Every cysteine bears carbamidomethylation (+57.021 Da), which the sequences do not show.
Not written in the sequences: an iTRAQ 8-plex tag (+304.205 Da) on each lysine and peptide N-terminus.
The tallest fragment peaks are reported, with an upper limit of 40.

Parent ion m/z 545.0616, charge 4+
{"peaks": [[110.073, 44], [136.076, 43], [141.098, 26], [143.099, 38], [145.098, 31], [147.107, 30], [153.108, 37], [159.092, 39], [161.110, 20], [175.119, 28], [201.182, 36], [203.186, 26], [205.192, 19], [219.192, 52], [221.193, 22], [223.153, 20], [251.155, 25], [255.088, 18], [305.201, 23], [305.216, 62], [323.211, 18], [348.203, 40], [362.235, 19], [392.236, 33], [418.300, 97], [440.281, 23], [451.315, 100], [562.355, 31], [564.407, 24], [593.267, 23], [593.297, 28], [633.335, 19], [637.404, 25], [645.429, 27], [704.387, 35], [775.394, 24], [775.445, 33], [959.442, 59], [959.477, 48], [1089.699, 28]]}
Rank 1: IQVIPLHLPPGDTSTER
How sure: 0.90
PTMs: only the fixed ones | Theoretical neutral mass: 2176.2159 Da | Intensity explained: 28% | Backbone bonds with an ion: 5 of 16 | Order not shown by the fragments: Q2-V3, I4-L8, P9-D12, T13-E16
Ions assigned:
ion	m/z
Imm-H	110.07
y1	175.12
cleaved tag	305.22
internal PLH	348.20
b1	418.30
y5	593.30
b3	645.43
y9	959.44

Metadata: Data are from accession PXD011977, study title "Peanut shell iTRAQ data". Species sampled: Arachis hypogaea. The sample: run type: fraction series; material: shell; extract: high-pH reversed-phase peptide fraction; itraq channels: mixed treatment conditions. Cleaved with trypsin. The instrument in this experiment was TripleTOF 5600.